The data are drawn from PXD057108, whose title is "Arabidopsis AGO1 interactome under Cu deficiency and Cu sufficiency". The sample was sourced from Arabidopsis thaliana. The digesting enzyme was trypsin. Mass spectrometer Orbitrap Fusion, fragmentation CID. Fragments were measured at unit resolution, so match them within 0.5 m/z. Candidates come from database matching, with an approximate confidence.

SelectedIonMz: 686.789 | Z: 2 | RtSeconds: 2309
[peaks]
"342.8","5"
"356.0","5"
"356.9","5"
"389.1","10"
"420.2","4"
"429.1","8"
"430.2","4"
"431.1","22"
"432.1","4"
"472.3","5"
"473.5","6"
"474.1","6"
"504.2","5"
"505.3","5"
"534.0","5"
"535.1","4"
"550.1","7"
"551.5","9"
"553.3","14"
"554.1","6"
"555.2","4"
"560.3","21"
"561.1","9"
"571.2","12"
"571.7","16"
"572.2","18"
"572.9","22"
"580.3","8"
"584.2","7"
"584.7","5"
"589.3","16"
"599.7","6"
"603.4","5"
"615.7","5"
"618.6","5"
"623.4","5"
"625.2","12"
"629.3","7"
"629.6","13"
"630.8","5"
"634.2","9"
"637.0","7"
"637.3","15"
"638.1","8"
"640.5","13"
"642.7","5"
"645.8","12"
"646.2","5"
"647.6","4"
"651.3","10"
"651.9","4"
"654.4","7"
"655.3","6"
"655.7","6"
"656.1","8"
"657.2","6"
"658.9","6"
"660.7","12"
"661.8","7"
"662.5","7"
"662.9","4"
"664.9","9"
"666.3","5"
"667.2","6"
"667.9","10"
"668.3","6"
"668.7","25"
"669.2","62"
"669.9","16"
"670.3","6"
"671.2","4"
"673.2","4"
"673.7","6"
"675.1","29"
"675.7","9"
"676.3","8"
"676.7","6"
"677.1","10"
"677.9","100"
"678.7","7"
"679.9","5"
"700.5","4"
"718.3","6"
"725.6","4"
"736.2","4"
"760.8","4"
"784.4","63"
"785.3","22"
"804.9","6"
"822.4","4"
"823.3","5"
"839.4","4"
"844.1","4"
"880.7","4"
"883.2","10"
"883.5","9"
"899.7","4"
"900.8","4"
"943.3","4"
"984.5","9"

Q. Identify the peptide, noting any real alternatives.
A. DDGTTVFTGGC[+57.0215]DK
How sure: 99%

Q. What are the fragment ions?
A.
637.3: y6
784.4: y7
883.2: y8
984.5: y9
629.6: y12++
389.1: b4
589.3: b6
571.2: b6-H2O
718.3: b7-H2O
677.9: p-H2O++
785.3: y7 iso1

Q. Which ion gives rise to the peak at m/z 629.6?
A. That's y12++ at m/z 629.6, in other words the last 12 residues (DGTTVFTGGCDK), charge 2+.